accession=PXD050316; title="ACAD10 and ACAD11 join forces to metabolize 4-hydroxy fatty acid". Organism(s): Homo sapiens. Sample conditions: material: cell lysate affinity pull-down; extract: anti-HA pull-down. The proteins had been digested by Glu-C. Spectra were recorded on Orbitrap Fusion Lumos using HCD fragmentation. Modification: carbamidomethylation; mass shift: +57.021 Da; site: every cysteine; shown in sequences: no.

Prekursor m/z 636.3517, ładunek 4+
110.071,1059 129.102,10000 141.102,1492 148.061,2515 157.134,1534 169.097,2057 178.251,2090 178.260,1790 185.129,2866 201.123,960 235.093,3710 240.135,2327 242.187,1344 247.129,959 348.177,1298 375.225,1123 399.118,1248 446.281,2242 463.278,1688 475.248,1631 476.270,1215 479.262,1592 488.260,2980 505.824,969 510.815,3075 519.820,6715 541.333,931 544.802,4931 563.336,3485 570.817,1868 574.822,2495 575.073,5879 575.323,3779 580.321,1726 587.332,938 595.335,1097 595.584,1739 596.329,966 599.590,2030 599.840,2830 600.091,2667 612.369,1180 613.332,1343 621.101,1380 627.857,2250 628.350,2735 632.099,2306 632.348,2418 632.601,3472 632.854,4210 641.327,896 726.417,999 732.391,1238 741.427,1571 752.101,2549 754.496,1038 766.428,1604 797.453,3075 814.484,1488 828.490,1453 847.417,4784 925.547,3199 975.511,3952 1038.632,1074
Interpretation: GSRLIKVHLDKAQQNNVEHKVE [probable, 90%]
Modified residues: none | Theoretical neutral mass: 2541.3776 Da | Precursor mass error: +0.0 ppm | Matched intensity: 16% | Bond coverage: 7 of 21 | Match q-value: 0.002 | Source protein: Small ribosomal subunit protein eS7 (RPS7, P62081) | Position in protein: 150-171 | Protein's organism: Homo sapiens | Measured neutral mass: 2541.378 Da | Peptide ends: one end was not made by the enzyme | Order taken from the database: G1-V7, L9-D10, K11-V17, E18-H19
Annotated peaks: 632.854 parent-NH3 4+ 13C3 | 632.601 parent-NH3 4+ 13C2 | 148.061 y1 | 632.348 parent-NH3 4+ 13C | 632.099 parent-NH3 4+ | 446.281 b8 2+ | 475.248 y12 3+ | 375.225 y3 | 110.071 H immonium | 754.496 b7 | 247.129 y2 | 641.327 y5